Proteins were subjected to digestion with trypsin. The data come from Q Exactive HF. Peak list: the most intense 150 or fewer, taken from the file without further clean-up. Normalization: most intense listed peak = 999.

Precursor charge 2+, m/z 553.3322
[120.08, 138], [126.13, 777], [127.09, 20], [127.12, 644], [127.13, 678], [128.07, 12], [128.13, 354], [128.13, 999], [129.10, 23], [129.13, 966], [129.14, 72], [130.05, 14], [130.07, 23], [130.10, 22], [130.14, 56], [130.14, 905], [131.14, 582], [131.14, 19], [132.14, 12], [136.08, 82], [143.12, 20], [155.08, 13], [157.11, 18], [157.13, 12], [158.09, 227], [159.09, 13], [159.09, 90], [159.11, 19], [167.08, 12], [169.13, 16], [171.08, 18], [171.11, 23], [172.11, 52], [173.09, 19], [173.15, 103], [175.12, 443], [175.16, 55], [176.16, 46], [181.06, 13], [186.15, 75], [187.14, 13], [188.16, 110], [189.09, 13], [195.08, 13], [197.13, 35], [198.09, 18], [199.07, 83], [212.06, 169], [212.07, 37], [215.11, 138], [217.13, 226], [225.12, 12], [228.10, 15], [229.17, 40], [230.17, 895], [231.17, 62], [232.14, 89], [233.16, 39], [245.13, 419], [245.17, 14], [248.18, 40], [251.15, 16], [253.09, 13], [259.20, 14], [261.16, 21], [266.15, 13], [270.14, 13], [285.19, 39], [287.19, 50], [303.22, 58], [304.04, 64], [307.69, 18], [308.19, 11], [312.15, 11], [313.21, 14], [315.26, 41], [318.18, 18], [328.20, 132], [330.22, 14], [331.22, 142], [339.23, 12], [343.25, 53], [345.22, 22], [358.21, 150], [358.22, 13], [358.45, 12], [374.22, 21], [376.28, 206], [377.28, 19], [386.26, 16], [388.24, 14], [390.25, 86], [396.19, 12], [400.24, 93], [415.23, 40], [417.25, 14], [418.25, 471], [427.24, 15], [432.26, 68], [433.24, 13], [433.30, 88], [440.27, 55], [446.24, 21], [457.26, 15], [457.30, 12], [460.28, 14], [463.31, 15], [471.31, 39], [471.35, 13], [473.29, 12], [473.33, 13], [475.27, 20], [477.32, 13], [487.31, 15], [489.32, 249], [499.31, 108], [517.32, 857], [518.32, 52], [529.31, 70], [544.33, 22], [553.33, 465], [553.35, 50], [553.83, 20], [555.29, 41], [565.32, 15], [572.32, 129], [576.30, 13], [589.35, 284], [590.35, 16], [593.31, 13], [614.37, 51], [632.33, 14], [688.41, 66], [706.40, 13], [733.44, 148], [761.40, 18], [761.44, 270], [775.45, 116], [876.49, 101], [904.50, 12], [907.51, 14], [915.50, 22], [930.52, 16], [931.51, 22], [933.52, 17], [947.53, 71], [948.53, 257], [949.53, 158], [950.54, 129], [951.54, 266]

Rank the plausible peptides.
1. [+229.1629]-TSVPFLGR (0.99)

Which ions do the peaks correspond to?
175.12: y(1)+
232.14: y(2)+
345.22: y(3)+
589.35: y(5)+
688.41: y(6)+
775.45: y(7)+
331.22: b(1)+
418.25: b(2)+
517.32: b(3)+
614.37: b(4)+
761.44: b(5)+
157.11: y(1)-H2O+
158.09: y(1)-NH3+
215.11: y(2)-NH3+
328.20: y(3)-NH3+
475.27: y(4)-NH3+
572.32: y(5)-NH3+
400.24: b(2)-H2O+
499.31: b(3)-H2O+
303.22: a(1)+
390.25: a(2)+
489.32: a(3)+
733.44: a(5)+
544.33: precursor-H2O++
553.33: precursor++
143.12: int LG-CO
169.13: int VP-CO
171.11: int LG
197.13: int VP
217.13: int PF-CO
233.16: int FL-CO
245.13: int PF
261.16: int FL
318.18: int FLG
358.21: int PFL
415.23: int PFLG
120.08: imm F
230.17: cleaved tag
126.13: reporter
127.12: reporter
127.13: reporter
128.13: reporter
128.13: reporter
129.13: reporter
129.14: reporter
130.14: reporter
130.14: reporter
131.14: reporter
131.14: reporter
132.14: reporter 13C
231.17: cleaved tag 13C
518.32: b(3)+ 13C
553.83: precursor++ 13C
590.35: y(5)+ 13C

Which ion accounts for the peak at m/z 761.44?
m/z 761.44 corresponds to b(5)+, i.e. the first 5 residues (TSVPF), charge 1+.

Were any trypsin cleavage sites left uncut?
No, none.

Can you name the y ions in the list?
y1, y2, y3, y5, y6 and y7.

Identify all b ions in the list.
b1, b2, b3, b4 and b5.